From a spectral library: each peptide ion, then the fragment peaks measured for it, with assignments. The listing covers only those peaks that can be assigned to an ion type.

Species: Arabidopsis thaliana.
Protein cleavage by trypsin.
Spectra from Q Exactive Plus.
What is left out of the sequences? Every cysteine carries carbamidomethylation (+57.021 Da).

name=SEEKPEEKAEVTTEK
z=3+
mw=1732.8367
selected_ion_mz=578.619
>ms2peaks
(102.055 9.5) = imm. E
(129.103 100.0) = y1-H2O
(130.086 20.1) = y1-NH3
(147.112 25.0) = y1
(173.092 2.9) = internal AE-CO
(189.086 57.5) = a2
(199.071 2.8) = b2-H2O
(199.108 4.4) = internal PE-CO
(201.086 6.0) = internal AE
(203.104 2.4) = internal TT
(217.081 48.4) = b2
(227.102 9.5) = internal PE
(258.146 15.0) = y2-H2O
(276.154 7.5) = y2
(328.116 2.5) = b3-H2O
(346.121 10.0) = b3
(356.144 8.3) = internal PEE
(377.199 9.8) = y3
(453.252 4.7) = y8 2+
(474.220 3.7) = b4
(478.250 17.6) = y4
(484.240 13.9) = internal EEKP
(505.745 2.9) = b9-H2O 2+
(506.238 2.5) = b9-NH3 2+
(508.764 5.4) = y9-H2O 2+
(514.751 5.6) = b9 2+
(517.768 5.8) = y9 2+
(555.275 3.1) = internal PEEKA
(573.285 4.5) = y10-H2O 2+
(621.813 3.1) = y11-H2O 2+
(630.822 40.6) = y11 2+
(684.317 2.6) = internal PEEKAE
(688.341 3.7) = y6-H2O
(694.861 10.6) = y12 2+
(700.318 11.1) = b6
(706.368 19.3) = y6
(750.387 7.1) = y13-H2O 2+
(759.397 15.7) = y13 2+
(777.398 36.9) = y7
(829.351 8.6) = b7
(905.500 4.5) = y8
(1034.531 4.6) = y9
(1260.642 7.7) = y11
END
Chance of being right: 99%

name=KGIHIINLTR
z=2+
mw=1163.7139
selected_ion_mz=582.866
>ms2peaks
(110.071 51.5) = imm. H
(158.092 10.0) = y1-NH3
(169.098 8.8) = b2-NH3
(175.119 74.7) = y1
(186.124 14.5) = b2
(187.144 7.9) = internal LT-CO
(197.127 19.5) = internal LT-H2O
(215.139 9.9) = internal LT
(223.155 18.2) = internal IH-CO
(251.150 31.5) = internal IH
(259.140 8.2) = y2-NH3
(271.211 13.4) = a3
(276.165 7.5) = y2
(281.198 13.8) = b3-H2O
(299.209 30.4) = b3
(308.168 17.3) = internal GIH
(372.226 8.7) = y3-NH3
(389.245 7.5) = y3
(408.273 15.5) = a4
(418.256 9.2) = b4-H2O
(433.766 53.9) = y7 2+
(436.263 38.7) = b4
(490.310 6.9) = y8 2+
(503.289 32.9) = y4
(518.816 20.2) = y9 2+
(521.359 13.0) = a5
(549.347 24.0) = b5
(573.860 9.9) = p-H2O 2+
(574.361 15.2) = p-NH3 2+
(616.375 97.8) = y5
(729.462 100.0) = y6
(866.515 75.4) = y7
(979.623 6.7) = y8
(1036.616 25.3) = y9
END
Chance of being right: 99%

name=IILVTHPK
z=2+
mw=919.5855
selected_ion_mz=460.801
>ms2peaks
(110.071 32.6) = imm. H
(129.103 85.5) = y1-H2O
(130.086 26.1) = y1-NH3
(147.112 42.8) = y1
(199.180 100.0) = a2
(227.173 33.2) = b2
(244.164 29.9) = y2
(381.221 8.5) = y3
(451.266 20.3) = internal LVTH
(482.276 14.2) = y4
(563.320 7.1) = y5-H2O
(581.340 21.4) = y5
(694.431 73.3) = y6
(807.501 7.4) = y7
END
Chance of being right: 99%